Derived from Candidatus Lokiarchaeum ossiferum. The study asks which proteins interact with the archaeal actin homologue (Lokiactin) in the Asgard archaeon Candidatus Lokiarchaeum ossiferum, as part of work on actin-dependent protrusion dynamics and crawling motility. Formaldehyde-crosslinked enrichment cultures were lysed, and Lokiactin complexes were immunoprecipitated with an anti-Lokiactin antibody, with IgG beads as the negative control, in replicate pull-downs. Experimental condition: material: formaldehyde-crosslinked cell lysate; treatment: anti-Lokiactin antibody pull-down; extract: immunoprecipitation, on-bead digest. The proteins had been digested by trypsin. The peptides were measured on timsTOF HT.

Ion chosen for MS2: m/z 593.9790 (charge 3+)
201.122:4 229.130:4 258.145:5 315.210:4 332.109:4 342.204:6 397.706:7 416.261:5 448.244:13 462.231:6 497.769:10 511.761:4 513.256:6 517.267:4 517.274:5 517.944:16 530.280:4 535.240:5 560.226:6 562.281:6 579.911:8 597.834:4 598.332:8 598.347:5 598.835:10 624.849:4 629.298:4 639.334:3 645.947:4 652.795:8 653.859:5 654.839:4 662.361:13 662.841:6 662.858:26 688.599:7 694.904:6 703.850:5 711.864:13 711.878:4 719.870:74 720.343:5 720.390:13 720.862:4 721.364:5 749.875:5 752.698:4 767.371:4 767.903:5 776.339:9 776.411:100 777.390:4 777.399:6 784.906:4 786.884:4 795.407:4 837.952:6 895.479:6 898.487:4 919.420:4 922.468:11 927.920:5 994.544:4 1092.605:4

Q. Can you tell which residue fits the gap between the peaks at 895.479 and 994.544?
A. Taking the difference yields 99.065, in agreement with valine (V), residue mass 99.068.

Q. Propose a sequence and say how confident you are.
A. DLLDESLVHLQNQQK, near certain, 99%

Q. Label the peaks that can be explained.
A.
201.12: a2
258.15: y2-NH3
332.11: internal-DES
342.20: b3
448.24: y7 2+
497.77: y8 2+
511.76: b9 2+
517.27: y4
517.94: y13 3+
597.83: y10 2+
662.36: y11 2+
719.87: y12 2+
767.90: y13-NH3 2+
776.41: y13 2+
895.48: y7
994.54: y8